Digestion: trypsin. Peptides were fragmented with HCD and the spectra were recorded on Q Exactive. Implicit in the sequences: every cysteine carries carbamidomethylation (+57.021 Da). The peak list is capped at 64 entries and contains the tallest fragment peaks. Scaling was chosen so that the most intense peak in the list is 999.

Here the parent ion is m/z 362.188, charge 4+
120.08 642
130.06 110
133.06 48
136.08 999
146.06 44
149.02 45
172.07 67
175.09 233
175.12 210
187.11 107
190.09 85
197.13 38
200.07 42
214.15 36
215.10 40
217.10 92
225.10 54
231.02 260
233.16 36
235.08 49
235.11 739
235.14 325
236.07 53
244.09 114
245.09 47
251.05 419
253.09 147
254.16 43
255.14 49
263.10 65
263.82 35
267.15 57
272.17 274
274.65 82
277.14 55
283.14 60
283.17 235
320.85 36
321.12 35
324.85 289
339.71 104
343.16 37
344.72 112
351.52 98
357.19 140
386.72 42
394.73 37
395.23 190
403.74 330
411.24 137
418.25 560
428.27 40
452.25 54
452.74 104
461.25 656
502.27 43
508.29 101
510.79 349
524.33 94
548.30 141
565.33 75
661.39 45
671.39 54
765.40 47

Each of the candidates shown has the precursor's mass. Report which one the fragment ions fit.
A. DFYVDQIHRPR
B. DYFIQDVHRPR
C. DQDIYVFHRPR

Option A.

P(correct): 0.99
Ions assigned: {"136.08": "immonium Y", "235.11": "a2", "461.25": "y7 2+", "120.08": "immonium F", "510.79": "y8 2+", "403.74": "y6 2+", "272.17": "y2", "283.17": "y4 2+", "175.12": "y1", "395.23": "y6-NH3 2+", "548.30": "y4-NH3", "411.24": "y3-NH3", "244.09": "internal-DQ", "187.11": "internal-VD-CO", "339.71": "y5 2+", "452.74": "y7-NH3 2+", "274.65": "y4-NH3 2+", "565.33": "y4", "263.10": "b2", "452.25": "y7-H2O 2+", "255.14": "y2-NH3", "245.09": "b2-H2O", "661.39": "y5-NH3", "502.27": "y8-NH3 2+", "254.16": "y2-H2O", "215.10": "internal-VD", "428.27": "y3", "343.16": "internal-VDQ"}